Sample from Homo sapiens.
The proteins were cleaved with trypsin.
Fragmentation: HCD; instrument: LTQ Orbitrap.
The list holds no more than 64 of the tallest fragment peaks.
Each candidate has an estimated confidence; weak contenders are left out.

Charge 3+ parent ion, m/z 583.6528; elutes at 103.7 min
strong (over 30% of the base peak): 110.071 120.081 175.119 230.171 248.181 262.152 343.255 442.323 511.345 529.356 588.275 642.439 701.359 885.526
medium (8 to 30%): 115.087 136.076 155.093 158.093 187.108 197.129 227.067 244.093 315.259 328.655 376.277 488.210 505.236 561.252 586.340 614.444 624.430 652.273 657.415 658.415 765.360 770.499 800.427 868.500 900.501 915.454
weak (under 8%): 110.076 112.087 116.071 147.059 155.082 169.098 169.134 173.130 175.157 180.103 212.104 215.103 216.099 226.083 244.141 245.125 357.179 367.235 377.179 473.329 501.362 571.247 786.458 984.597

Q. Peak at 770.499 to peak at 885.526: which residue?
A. A difference of 115.027 is observed; it matches aspartate (D), residue mass 115.027.

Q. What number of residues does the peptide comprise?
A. The peptide is 13 residues long.

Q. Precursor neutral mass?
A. With 1.00728 as the proton mass, (m/z − 1.00728) × 3 = 1747.937 Da.

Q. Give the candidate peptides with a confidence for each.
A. (+229.16)-IVSLQDVLM(+15.99)QDSR (firm, 99%)

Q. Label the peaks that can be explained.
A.
112.087  R-NH3 immonium
158.093  y1-NH3
169.098  int(VS-H2O)
175.119  y1
187.108  int(VS)
215.103  int(DV)
216.099  int(QD-CO)
230.171  cleaved tag
244.093  int(QD)
244.141  y2-H2O
245.125  y2-NH3
262.152  y2
315.259  a1
343.255  b1
357.179  int(LQD)
377.179  y3
442.323  b2
488.210  y4-NH3
501.362  a3
505.236  y4
511.345  b3-H2O
529.356  b3
588.275  y5-CH4SO
614.444  a4
624.430  b4-H2O
642.439  b4
652.273  y5
701.359  y6-CH4SO
765.360  y6
770.499  b5
800.427  y7-CH4SO
868.500  b6-NH3
885.526  b6
915.454  y8-CH4SO
984.597  b7

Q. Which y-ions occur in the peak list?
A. y1, y2, y3, y4, y5 and y6.